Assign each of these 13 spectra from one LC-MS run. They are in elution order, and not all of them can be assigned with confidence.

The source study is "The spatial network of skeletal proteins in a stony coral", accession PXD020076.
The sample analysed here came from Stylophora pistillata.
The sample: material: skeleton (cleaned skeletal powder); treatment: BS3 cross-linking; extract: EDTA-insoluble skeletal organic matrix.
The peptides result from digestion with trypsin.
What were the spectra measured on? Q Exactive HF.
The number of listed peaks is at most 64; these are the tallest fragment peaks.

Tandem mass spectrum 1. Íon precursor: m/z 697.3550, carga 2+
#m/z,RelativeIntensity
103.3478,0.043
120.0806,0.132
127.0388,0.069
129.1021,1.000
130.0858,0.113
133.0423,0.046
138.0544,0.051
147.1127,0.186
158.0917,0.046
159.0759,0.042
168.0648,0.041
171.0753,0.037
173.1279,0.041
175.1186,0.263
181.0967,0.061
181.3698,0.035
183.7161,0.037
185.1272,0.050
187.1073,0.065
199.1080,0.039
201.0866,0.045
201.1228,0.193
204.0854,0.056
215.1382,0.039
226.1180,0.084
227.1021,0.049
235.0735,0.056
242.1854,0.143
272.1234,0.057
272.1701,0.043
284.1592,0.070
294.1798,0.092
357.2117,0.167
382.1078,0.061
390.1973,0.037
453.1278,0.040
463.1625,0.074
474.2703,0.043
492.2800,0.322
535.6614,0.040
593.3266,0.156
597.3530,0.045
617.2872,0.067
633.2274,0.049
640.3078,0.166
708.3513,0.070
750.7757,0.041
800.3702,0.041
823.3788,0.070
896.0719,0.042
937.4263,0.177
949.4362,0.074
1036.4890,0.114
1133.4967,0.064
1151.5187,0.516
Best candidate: LKDVNDDTPTFK via the M+1 peak, 99%
Calculated monoisotopic mass: 1391.6933 Da
Peak annotations: Imm-F = 120.0806, y1-H2O = 129.1021, y1-NH3 = 130.0858, y1 = 147.1127, internal TP-H2O = 181.0967, internal TP = 199.1080, b2 = 242.1854, y2 = 294.1798, b3 = 357.2117, y4-H2O = 474.2703, y4 = 492.2800, y5 = 593.3266, y11^2 = 640.3078, y6 = 708.3513, b7 = 800.3702, y7 = 823.3788, y8 = 937.4263, y9 = 1036.4890, y10-H2O = 1133.4967, y10 = 1151.5187

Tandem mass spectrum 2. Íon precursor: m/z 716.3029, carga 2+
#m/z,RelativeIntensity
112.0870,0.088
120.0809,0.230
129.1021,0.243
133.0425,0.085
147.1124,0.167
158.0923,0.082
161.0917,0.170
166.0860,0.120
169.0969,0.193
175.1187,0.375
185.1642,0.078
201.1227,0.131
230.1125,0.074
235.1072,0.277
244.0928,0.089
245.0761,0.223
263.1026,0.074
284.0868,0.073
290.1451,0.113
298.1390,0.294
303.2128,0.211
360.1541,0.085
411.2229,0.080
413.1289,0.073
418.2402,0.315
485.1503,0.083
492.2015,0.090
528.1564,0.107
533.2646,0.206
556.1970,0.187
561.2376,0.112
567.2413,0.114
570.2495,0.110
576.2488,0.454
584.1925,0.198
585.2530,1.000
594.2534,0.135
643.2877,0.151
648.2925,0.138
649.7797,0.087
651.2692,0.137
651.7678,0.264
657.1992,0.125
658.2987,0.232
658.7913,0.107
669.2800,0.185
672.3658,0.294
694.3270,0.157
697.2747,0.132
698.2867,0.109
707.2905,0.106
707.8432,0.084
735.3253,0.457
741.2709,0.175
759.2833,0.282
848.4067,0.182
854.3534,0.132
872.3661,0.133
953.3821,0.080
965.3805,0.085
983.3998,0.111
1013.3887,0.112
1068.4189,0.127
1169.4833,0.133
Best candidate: DFPAEISDDDRK + an aluminium ion in place of three protons (+23.958 Da) (site open), 90%
Organism: Stylophora pistillata
Peak annotations: Imm-R-NH3 = 112.0870, Imm-F = 120.0809, y1-H2O = 129.1021, y1 = 147.1124, internal PA = 169.0969, internal IS = 201.1227, a2 = 235.1072, b2 = 263.1026, y2 = 303.2128, b3 = 360.1541, y3 = 418.2402, y8-H2O^2 = 492.2015, y4 = 533.2646, a5 = 556.1970, y10-H2O^2 = 576.2488, b5 = 584.1925, y10^2 = 585.2530, y5 = 648.2925, y11-H2O^2 = 649.7797, y11^2 = 658.7913, a6 = 669.2800, b6 = 697.2747, precursor-H2O^2 = 707.2905, y6 = 735.3253, y7 = 848.4067, y8-H2O = 983.3998

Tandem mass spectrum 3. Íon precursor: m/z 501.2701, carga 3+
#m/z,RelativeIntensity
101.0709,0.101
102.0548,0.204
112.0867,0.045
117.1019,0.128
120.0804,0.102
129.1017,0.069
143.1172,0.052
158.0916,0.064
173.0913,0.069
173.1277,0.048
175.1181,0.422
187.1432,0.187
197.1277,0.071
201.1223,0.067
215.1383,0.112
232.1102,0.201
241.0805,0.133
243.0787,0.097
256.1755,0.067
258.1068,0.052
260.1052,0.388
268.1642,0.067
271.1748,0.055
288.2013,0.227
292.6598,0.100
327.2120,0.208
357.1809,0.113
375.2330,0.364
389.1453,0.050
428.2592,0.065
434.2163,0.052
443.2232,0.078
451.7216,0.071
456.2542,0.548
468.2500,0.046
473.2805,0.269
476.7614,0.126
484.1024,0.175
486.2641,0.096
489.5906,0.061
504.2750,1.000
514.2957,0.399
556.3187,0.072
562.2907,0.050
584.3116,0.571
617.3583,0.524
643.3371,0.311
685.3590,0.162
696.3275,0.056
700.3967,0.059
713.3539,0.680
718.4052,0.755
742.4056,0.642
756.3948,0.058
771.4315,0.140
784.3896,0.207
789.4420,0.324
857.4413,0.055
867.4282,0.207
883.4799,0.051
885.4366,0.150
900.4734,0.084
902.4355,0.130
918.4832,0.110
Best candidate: unidentified

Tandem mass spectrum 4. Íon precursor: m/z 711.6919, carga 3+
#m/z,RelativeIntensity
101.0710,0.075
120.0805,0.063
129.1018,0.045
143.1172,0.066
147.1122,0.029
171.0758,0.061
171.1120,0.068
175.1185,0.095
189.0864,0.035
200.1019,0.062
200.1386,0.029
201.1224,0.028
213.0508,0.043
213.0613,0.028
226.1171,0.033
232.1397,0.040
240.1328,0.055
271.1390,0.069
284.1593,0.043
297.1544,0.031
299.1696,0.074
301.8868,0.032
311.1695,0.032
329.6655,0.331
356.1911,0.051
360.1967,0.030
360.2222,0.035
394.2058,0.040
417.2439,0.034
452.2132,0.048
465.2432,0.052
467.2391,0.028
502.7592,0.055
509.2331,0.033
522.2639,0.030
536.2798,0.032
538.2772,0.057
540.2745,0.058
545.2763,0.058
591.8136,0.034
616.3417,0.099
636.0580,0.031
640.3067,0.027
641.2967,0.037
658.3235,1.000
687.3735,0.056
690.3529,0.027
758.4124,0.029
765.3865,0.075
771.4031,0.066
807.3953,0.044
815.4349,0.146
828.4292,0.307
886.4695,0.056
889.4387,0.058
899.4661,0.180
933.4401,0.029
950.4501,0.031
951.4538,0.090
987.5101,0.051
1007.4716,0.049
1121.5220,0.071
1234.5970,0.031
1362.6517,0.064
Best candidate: GLQGP(ox)P(ox)GPAGSP(ox)GLAGLP(ox)GQQGR, 45%; GLQGPP(ox)GP(ox)AGSP(ox)GLAGLP(ox)GQQGR, 25%; anything else, 30%
Positional isomers that this scan does not fully resolve.
Peak annotations under the best match: Imm-Q = 101.0710, a2 = 143.1172, internal GP(ox) = 171.0758, b2 = 171.1120, y1 = 175.1185, internal GPA = 226.1171, y2 = 232.1397, internal P(ox)GL = 284.1593, b3 = 299.1696, y6^2 = 329.6655, b4 = 356.1911, y3 = 360.1967, b5-NH3 = 452.2132, internal P(ox)P(ox)GPAG = 509.2331, y5 = 545.2763, y12^2 = 591.8136, y6-NH3 = 641.2967, y6 = 658.3235, y15-H2O^2 = 690.3529, y7 = 771.4031, b9 = 807.3953, y8 = 828.4292, y19^2 = 889.4387, y9 = 899.4661, b11-H2O = 933.4401, b11 = 951.4538, b13 = 1121.5220, b14 = 1234.5970, b16 = 1362.6517

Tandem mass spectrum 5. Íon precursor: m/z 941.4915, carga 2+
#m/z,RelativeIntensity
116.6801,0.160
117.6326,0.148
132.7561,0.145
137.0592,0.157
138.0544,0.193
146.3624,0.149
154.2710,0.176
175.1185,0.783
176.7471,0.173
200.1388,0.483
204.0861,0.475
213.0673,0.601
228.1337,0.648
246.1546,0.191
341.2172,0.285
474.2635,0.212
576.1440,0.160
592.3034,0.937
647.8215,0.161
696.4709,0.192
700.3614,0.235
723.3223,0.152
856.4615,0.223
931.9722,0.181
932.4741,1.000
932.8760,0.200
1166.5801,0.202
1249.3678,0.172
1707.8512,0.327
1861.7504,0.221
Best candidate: NIIEVEPTERPEEVAR via the M+1 peak, 99%
Calculated monoisotopic mass: 1879.9640 Da; Organism: Stylophora pistillata
Peak annotations: y1 = 175.1185, a2 = 200.1388, b2 = 228.1337, y2 = 246.1546, b3 = 341.2172, y4 = 474.2635, y10^2 = 592.3034, y11-H2O^2 = 647.8215, y6 = 700.3614, y7 = 856.4615, precursor-NH3^2 = 932.4741, y10-NH3 = 1166.5801

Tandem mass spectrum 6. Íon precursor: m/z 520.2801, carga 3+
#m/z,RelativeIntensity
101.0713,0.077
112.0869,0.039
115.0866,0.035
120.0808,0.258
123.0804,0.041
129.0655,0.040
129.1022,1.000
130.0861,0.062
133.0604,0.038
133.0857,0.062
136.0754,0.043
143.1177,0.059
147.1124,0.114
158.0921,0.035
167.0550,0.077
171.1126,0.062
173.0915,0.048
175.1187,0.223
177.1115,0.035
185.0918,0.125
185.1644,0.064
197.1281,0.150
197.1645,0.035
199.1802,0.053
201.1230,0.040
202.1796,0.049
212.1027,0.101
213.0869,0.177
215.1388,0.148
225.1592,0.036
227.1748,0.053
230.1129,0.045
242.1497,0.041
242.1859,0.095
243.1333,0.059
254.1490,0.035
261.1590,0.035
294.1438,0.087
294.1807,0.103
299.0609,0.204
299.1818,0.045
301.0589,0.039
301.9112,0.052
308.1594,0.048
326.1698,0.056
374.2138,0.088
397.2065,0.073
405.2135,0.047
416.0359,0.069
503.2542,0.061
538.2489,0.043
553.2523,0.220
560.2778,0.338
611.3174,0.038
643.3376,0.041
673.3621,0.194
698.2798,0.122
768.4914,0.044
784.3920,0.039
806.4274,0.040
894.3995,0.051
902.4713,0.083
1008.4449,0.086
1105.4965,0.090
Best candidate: EITALQTQLGEAQR via the M+1 peak, 99%
Calculated monoisotopic mass: 1556.8158 Da
Peak annotations: Imm-Q = 101.0713, Imm-R-NH3 = 112.0869, y1-NH3 = 158.0921, y1 = 175.1187, a2 = 215.1388, b2 = 243.1333, b3-H2O = 326.1698, y3 = 374.2138, b4-H2O = 397.2065, y4 = 503.2542, y5 = 560.2778, y6 = 673.3621, y7-NH3 = 784.3920, y8 = 902.4713

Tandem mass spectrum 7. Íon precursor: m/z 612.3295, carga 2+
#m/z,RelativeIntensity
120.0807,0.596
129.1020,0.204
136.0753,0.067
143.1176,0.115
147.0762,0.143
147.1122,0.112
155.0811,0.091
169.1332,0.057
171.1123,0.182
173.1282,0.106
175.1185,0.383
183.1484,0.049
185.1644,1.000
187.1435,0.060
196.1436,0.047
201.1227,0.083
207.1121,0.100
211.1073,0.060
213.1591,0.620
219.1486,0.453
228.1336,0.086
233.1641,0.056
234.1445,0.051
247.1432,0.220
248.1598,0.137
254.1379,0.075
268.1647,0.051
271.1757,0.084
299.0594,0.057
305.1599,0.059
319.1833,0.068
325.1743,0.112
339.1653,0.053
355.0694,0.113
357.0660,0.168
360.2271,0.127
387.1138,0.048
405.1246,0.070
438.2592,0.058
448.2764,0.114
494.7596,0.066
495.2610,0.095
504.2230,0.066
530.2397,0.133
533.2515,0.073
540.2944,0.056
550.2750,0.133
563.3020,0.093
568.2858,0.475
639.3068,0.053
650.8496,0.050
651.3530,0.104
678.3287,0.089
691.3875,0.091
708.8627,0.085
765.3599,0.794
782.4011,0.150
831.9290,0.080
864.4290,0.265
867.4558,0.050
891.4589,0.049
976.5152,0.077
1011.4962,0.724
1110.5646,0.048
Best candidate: LVFVSDDSITK, 75%; anything else, 25%
Peak annotations: Imm-F = 120.0807, y1-H2O = 129.1020, y1 = 147.1122, internal SI-CO = 173.1282, a2 = 185.1644, internal SI = 201.1227, b2 = 213.1591, internal VF-CO = 219.1486, internal VF = 247.1432, y2 = 248.1598, b3 = 360.2271, internal SDDS = 405.1246, y4 = 448.2764, y5 = 563.3020, y6 = 678.3287, y7 = 765.3599, y8 = 864.4290, y9 = 1011.4962, y10 = 1110.5646

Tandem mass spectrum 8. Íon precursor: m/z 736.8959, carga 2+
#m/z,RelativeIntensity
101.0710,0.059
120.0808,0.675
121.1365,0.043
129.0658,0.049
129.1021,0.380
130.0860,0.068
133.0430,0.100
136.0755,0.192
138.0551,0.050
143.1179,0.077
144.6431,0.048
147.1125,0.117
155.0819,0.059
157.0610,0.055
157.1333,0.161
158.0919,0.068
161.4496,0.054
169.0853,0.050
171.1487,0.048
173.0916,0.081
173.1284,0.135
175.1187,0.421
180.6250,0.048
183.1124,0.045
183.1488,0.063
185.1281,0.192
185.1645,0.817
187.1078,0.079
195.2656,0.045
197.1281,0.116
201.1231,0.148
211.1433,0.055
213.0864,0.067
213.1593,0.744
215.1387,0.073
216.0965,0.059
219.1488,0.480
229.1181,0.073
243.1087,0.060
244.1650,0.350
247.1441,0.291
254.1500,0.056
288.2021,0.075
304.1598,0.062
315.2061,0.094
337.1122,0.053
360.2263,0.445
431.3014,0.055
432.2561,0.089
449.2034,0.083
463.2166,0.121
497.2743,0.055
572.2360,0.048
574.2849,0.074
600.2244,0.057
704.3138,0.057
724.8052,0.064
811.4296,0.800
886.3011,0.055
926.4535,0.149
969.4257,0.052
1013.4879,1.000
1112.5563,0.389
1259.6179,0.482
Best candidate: LVFVSARNGHM(ox)PK via the M+1 peak, 98%
Calculated monoisotopic mass: 1470.7766 Da; Organism: Stylophora pistillata
Peak annotations: Imm-F = 120.0808, y1-H2O = 129.1021, y1-NH3 = 130.0860, y1 = 147.1125, a2 = 185.1645, internal VS = 187.1078, b2 = 213.1593, internal VF-CO = 219.1488, y2 = 244.1650, internal VF = 247.1441, b3 = 360.2263, y8 = 926.4535, y9 = 1013.4879, y10 = 1112.5563, y11 = 1259.6179

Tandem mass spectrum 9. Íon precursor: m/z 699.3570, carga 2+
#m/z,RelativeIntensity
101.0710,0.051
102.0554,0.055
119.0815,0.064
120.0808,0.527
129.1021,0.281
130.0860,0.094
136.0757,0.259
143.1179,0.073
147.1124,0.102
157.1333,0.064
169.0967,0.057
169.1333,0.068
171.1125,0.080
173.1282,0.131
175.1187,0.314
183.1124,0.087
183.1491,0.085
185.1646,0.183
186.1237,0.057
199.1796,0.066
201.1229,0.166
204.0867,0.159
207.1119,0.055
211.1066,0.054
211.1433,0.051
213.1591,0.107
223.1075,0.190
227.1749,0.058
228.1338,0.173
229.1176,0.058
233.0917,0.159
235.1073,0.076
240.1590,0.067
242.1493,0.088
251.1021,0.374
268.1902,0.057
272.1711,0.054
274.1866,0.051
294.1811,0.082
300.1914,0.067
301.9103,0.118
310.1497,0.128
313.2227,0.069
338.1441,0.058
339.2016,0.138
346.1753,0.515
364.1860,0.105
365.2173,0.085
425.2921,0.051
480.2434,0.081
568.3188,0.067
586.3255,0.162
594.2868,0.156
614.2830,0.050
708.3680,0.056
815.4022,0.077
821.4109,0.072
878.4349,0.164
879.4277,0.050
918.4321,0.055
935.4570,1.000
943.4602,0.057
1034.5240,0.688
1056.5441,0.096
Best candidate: YSIVGGNINN(deam)AFK, 90%; YSIVGGN(deam)INNAFK, 5%
Positional isomers that this scan does not fully resolve.
Calculated monoisotopic mass: 1396.6987 Da
Peak annotations under the best match: Imm-F = 120.0808, y1-H2O = 129.1021, y1-NH3 = 130.0860, Imm-Y = 136.0757, y1 = 147.1124, internal SI-CO = 173.1282, internal SI-H2O = 183.1124, internal IV-CO = 185.1646, internal SI = 201.1229, internal IV = 213.1591, a2 = 223.1075, internal NI = 228.1338, b2-H2O = 233.0917, b2 = 251.1021, y2 = 294.1811, internal SIV = 300.1914, b3-H2O = 346.1753, b3 = 364.1860, y3 = 365.2173, y4 = 480.2434, y5 = 594.2868, y7 = 821.4109, y8 = 878.4349, y9-NH3 = 918.4321, y9 = 935.4570, y10 = 1034.5240

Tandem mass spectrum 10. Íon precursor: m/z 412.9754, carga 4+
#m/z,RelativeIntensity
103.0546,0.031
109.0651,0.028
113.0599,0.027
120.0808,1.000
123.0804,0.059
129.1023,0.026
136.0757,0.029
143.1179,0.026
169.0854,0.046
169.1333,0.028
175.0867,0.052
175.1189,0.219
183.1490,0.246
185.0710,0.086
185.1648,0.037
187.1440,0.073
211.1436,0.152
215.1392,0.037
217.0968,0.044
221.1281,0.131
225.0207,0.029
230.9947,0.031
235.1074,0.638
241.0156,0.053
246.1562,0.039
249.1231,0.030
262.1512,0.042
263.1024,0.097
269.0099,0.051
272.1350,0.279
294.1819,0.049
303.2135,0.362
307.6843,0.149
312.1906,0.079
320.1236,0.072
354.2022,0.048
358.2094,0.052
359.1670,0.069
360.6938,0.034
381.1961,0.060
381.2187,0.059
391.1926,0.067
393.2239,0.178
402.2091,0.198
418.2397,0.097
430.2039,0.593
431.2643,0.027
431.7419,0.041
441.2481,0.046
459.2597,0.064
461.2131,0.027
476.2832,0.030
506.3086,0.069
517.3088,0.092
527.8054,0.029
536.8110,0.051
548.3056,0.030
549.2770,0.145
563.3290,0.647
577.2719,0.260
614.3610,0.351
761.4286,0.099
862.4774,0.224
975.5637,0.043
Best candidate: RN(deam)SAFPLTFPVDKR, 90%
Calculated monoisotopic mass: 1647.8733 Da; Organism: Stylophora pistillata
Peak annotations: Imm-F = 120.0808, y1 = 175.1189, internal PL-CO = 183.1490, internal LT-CO = 187.1440, internal PL = 211.1436, internal LT = 215.1392, internal TF-CO = 221.1281, internal TF = 249.1231, b2 = 272.1350, internal PLT-H2O = 294.1819, y2 = 303.2135, y5^2 = 307.6843, internal PLT = 312.1906, y9^3 = 358.2094, b3 = 359.1670, y6^2 = 381.2187, a4 = 402.2091, y3 = 418.2397, b4 = 430.2039, y7^2 = 431.7419, internal FPLT = 459.2597, y4 = 517.3088, y9-H2O^2 = 527.8054, y9^2 = 536.8110, a5 = 549.2770, b5 = 577.2719, y5 = 614.3610, y6 = 761.4286, y7 = 862.4774, y8 = 975.5637

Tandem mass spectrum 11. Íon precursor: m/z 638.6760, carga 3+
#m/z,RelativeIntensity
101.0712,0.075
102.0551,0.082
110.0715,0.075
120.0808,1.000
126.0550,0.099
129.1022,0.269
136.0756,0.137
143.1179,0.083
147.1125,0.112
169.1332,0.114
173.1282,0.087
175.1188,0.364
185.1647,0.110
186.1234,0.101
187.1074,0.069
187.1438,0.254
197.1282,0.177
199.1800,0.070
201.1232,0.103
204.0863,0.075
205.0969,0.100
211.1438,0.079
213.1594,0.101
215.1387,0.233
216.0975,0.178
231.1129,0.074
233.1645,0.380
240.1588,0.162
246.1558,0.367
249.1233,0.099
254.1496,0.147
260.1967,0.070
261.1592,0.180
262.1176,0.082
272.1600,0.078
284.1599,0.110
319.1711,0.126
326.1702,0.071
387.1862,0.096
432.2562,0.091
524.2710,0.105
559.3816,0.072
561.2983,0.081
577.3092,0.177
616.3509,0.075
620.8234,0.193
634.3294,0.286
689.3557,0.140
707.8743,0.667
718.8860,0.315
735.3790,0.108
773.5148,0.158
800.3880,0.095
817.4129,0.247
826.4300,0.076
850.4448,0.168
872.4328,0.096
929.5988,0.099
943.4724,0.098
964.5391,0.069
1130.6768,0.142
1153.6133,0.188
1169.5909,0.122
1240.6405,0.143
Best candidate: ITGLDPAGPLFTN(deam)VRDAR, 75%; anything else, 25%
Peak annotations: Imm-F = 120.0808, y1 = 175.1188, a2 = 187.1438, b2-H2O = 197.1282, b2 = 215.1387, y2 = 246.1558, b3-H2O = 254.1496, b3 = 272.1600, internal LDP = 326.1702, internal TGLD = 387.1862, y5 = 616.3509, y13^2 = 707.8743, y16^2 = 850.4448

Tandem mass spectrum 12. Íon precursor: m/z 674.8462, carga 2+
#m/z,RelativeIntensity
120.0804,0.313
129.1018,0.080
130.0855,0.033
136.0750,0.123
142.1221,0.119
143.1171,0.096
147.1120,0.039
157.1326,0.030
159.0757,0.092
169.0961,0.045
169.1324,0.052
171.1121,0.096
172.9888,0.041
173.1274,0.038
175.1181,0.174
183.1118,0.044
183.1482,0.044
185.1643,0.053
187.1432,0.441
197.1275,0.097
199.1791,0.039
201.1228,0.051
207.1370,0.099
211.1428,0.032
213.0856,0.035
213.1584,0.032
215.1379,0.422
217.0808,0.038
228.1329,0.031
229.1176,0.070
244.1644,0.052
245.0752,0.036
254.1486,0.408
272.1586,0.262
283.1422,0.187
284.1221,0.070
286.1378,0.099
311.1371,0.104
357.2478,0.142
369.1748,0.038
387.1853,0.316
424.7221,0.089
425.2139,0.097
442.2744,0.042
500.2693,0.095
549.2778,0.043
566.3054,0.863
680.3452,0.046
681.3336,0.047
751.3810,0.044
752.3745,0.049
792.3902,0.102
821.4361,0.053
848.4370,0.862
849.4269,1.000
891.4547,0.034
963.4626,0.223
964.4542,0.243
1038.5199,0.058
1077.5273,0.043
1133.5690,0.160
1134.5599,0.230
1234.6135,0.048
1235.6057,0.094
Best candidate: ITGLDPAN(deam)PFFR, 95%
Calculated monoisotopic mass: 1347.6823 Da; Organism: Stylophora pistillata
Peak annotations: Imm-F = 120.0804, internal GL-CO = 143.1171, internal TG = 159.0757, internal PA = 169.0961, internal GL = 171.1121, y1 = 175.1181, a2 = 187.1432, b2-H2O = 197.1275, internal LD-CO = 201.1228, internal DP = 213.0856, b2 = 215.1379, internal LD = 229.1176, a3 = 244.1644, b3-H2O = 254.1486, b3 = 272.1586, internal DPA = 284.1221, internal GLD = 286.1378, internal TGLD = 387.1853, y7^2 = 425.2139, b5 = 500.2693, y4-NH3 = 549.2778, y4 = 566.3054, y5 = 681.3336, y6 = 752.3745, y7 = 849.4269, y8 = 964.4542, y9 = 1077.5273, y10 = 1134.5599, y11 = 1235.6057

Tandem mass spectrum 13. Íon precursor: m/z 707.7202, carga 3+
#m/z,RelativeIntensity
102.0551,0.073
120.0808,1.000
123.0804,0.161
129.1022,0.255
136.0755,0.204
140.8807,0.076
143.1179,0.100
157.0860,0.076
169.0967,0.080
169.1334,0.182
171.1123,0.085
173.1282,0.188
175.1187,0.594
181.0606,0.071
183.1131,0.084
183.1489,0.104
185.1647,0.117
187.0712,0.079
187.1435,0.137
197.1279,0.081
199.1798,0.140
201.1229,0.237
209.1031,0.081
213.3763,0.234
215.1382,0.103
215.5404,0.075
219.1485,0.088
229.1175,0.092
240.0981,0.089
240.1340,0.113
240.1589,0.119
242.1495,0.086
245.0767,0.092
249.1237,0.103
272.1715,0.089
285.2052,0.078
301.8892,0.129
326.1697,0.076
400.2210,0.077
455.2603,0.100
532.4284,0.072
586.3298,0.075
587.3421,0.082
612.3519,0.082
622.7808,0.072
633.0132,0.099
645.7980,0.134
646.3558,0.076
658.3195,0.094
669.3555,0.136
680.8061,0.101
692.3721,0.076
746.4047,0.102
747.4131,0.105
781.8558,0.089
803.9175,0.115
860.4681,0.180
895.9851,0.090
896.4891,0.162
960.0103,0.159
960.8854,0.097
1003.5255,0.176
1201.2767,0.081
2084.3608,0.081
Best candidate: ISGAALDKTLEEAKEIFQR via the M+2 peak, 90%
Calculated monoisotopic mass: 2118.1321 Da; Organism: Stylophora pistillata
Peak annotations: Imm-E = 102.0551, Imm-F = 120.0808, a2 = 173.1282, y1 = 175.1187, b2-H2O = 183.1131, b2 = 201.1229, b3-H2O = 240.1340, b5 = 400.2210, y18^3 = 669.3555, y5 = 692.3721, y12^2 = 746.4047, y13^2 = 803.9175, y14^2 = 860.4681, y15^2 = 895.9851, y15^2 isotope = 896.4891, y17^2 = 960.0103, y18^2 = 1003.5255